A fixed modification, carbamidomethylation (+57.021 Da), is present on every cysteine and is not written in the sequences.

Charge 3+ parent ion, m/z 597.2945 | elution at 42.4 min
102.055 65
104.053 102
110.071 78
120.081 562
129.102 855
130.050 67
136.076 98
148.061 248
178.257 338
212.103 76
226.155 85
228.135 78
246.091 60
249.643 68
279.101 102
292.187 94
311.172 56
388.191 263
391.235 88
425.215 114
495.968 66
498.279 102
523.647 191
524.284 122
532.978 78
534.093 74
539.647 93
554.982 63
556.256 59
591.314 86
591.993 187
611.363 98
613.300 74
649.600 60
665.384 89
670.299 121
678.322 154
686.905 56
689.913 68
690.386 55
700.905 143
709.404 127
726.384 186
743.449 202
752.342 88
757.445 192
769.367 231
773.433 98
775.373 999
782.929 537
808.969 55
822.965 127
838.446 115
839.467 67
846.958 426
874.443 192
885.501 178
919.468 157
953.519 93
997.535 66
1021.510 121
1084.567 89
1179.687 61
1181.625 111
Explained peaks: 678.322 [y6], 775.373 [y7 +P], 388.191 [y7(2+)], 874.443 [y8 +V], 1021.510 [y9 +F], 246.091 [b2 +MN], 556.256 [b5 +PNV], 670.299 [b6 +N], 769.367 [b7 +V], 752.342 [b7-NH3], 311.172 [PNV internal], 425.215 [NPNV internal], 524.284 [PNVNV internal], 104.053 [imm. M], 120.081 [imm. F]
Putative IDs:
#1 MNPNVNVFVPPRDGFS (0.90)
Calculated mass: 1788.8617 Da; Precursor mass error: -0.0 ppm; Cleavages seen: 7 of 15; Order not shown by the fragments: M1-N2, P3-V5, P11-S16

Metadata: Taxon: Homo sapiens. The proteins were cleaved with Glu-C. Mass spectrometer Orbitrap Fusion Lumos, fragmentation HCD.